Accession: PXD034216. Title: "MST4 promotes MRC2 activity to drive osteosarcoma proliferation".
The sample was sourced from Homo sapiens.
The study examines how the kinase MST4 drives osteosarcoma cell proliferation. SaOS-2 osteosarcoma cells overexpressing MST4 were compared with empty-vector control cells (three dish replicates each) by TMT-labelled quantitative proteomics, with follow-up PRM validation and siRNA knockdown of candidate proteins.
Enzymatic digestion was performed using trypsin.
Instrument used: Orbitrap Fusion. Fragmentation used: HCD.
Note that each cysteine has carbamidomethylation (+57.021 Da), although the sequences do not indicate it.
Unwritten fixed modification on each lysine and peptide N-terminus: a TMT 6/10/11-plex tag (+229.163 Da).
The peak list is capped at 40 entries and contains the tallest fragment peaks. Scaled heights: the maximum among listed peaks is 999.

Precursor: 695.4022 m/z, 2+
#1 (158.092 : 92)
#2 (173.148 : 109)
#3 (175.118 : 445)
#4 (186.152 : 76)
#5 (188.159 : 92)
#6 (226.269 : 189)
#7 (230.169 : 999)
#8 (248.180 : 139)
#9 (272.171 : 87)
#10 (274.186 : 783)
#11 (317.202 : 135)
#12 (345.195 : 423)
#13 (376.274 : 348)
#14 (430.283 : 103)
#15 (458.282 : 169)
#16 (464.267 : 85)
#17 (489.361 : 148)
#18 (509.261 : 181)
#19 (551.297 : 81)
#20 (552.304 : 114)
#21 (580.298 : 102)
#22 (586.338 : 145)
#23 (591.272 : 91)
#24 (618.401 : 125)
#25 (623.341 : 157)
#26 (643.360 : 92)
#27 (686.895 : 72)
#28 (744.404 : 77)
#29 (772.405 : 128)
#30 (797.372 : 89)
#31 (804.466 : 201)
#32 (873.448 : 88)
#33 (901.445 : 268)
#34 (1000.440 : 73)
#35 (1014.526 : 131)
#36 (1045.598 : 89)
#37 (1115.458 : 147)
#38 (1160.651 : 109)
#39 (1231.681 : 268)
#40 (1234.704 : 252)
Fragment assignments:
mz,ion
376.274,y1 +K
489.361,y2 +I
618.401,y3 +E
804.466,y5 +GE
1045.598,y7 +LQ
345.195,b1 +D
458.282,b2 +L
586.338,b3 +Q
643.360,b4 +G
772.405,b5 +E
901.445,b6 +E
1014.526,b7 +I
317.202,a1
430.283,a2
744.404,a5
873.448,a6
686.895,parent-NH3++
230.169,intact tag
Proposed sequence: DLQGEEIK (near certain, 99%)
Modified residues: only the fixed ones | Molecular formula: C55[13C]8H106N12[15N]2O20 | Precursor error: -1.3 ppm | Share of listed intensity explained: 50% | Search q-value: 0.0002 | Protein match: Fanconi anemia group D2 protein (FANCD2, Q9BXW9)